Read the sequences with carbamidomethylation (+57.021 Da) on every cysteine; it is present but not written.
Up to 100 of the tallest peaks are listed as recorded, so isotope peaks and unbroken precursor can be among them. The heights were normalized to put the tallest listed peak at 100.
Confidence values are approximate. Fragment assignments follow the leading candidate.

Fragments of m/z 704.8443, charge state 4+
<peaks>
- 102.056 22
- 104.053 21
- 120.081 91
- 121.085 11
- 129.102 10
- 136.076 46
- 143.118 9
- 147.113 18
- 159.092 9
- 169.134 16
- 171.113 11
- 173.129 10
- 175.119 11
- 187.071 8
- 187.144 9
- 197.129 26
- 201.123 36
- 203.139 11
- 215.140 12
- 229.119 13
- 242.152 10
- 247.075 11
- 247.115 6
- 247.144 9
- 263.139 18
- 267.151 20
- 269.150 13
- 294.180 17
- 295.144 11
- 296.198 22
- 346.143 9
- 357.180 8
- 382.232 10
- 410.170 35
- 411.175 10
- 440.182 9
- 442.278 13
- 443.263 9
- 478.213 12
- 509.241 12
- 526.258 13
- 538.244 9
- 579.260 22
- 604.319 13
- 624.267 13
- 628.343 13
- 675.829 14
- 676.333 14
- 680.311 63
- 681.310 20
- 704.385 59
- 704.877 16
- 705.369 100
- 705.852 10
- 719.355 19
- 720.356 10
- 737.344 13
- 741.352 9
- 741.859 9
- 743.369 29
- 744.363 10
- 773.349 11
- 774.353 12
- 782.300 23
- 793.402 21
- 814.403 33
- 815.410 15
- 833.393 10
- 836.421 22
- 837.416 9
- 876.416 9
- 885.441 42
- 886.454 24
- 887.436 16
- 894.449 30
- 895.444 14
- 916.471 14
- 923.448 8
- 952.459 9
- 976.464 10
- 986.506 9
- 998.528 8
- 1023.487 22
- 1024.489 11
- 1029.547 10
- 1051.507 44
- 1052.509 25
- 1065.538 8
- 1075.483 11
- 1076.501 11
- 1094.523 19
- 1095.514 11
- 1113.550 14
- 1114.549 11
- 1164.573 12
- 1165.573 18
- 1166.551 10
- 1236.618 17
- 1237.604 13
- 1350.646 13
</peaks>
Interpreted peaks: 147.113 [y1 +K], 478.213 [y4 +DSE], 579.260 [y5 +T], 680.311 [y6 +T], 793.402 [y7 +I], 894.449 [y8 +T], 1023.487 [y9 +E], 1094.523 [y10 +A], 1165.573 [y11 +A], 1236.618 [y12 +A], 229.119 [b2 +DL], 624.267 [b5 +EEH], 737.344 [b6 +I], 836.421 [b7 +V], 923.448 [b8 +S], 1051.507 [b10 +AG], 526.258 [b10^2+], 1164.573 [b11 +L], 1350.646 [b13 +AD], 675.829 [b13^2+], 741.352 [b14^2+ +M], 129.102 [y1-H2O], 876.416 [y8-H2O], 1076.501 [y10-H2O], 976.464 [b9-H2O], 201.123 [a2], 242.152 [internal-AGL], 346.143 [internal-DMV], 357.180 [internal-GLAD], 102.056 [E immonium], 104.053 [M immonium], 676.333 [b13^2+ 13C], 681.310 [y6 13C], 741.859 [b14^2+ 13C], 1024.489 [y9 13C], 1052.509 [b10 13C]
Best candidate: DLEEHIVSAGLADMVAAAETITTDSEK, probability 0.99
PTMs: none
Calculated mass: 2815.3433 Da
Precursor error: +1.7 ppm
Protein: Cullin-5 (CUL5, A0A8V0XKY0)
Residues: 313-339

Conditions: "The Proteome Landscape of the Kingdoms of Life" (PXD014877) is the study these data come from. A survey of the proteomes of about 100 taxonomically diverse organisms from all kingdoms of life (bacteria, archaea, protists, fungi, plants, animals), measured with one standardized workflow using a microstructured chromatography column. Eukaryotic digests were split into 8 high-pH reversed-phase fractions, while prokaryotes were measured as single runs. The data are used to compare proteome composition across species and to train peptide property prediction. Experimental condition: organism: Gallus gallus; fraction: high-pH fraction 7. Proteins were cut into peptides with trypsin. These are HCD spectra acquired on Q Exactive.